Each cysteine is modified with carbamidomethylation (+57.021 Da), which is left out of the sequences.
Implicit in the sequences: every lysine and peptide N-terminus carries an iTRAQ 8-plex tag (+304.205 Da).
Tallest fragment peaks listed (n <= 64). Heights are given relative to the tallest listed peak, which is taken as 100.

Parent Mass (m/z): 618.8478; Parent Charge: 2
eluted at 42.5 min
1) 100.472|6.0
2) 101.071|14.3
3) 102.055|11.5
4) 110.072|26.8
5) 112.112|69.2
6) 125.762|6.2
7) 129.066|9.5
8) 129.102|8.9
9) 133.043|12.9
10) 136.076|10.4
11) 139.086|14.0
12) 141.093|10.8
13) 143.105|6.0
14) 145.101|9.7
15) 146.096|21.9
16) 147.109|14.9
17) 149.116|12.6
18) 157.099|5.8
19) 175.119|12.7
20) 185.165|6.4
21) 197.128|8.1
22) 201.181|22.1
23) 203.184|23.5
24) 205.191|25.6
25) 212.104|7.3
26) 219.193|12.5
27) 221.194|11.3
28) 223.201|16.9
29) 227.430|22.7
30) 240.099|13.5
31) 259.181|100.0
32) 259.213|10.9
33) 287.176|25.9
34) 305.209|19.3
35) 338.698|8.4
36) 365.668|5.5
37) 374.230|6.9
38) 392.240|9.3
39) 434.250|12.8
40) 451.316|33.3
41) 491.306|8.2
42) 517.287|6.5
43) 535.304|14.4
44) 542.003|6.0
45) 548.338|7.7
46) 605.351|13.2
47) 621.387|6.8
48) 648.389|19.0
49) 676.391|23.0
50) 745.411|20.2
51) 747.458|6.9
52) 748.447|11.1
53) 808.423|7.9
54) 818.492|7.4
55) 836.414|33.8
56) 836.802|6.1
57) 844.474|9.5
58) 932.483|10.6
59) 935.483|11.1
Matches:
* SVGGACVLVA (highly likely)
Modified residues: only the fixed ones
Precursor error: -3.2 ppm
Matched intensity: 18%
Stretches of unproven order: L8-A10
Fragment assignments: b1 (392.240); b2 (491.306); b3 (548.338); b4 (605.351); b5 (676.391); b6 (836.414); b7 (935.483); a5 (648.389); a6 (808.423); immonium C(cam) (133.043); whole tag (305.209)

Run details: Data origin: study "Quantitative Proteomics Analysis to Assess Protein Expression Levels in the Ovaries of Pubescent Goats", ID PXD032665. The specimen is from Capra hircus. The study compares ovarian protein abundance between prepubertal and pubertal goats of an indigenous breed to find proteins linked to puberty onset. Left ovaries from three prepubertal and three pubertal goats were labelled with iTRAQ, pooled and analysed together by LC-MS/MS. The sample: strain: Anhui white goat; material: ovary; itraq mix: prepubertal and pubertal ovaries. Proteolysis was carried out with trypsin. Acquisition instrument: Q Exactive HF.